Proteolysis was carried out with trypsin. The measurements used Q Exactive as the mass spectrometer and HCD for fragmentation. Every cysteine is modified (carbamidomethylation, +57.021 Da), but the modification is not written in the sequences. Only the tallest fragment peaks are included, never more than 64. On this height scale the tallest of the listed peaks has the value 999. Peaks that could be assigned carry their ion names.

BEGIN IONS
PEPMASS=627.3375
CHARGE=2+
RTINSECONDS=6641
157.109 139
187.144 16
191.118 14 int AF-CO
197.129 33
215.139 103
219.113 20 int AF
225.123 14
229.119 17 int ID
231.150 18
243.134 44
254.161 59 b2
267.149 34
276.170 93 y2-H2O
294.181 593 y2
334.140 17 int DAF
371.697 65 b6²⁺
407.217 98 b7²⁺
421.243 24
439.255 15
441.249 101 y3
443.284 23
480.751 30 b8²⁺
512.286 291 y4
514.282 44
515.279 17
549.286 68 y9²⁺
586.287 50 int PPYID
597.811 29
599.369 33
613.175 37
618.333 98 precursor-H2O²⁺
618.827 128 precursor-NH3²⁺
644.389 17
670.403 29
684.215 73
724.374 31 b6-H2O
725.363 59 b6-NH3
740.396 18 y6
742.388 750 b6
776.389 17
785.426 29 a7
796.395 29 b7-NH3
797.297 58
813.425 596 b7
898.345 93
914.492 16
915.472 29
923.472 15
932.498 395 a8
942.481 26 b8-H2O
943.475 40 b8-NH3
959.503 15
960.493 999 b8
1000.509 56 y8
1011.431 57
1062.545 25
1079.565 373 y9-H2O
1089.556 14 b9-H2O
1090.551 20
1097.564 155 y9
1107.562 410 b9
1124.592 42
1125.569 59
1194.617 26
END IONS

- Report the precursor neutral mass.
  The expression (m/z − 1.00728) × 2 evaluates to 1252.660 Da.

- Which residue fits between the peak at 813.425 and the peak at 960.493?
  The interval measures 147.068 and matches phenylalanine (F), residue mass 147.068.

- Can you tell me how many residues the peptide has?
  10 residues long.

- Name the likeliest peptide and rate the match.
  RPPYIDAFFK
Estimated probability: 99%
Other contenders: -

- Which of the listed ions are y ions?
  y2, y3, y4, y6, y8 and y9.

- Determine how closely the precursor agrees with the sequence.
  We calculate m/z 627.3375, so the error is 0.0 ppm.

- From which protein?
  Superoxide dismutase [Fe] (sodB, O67470), residues 178 to 187.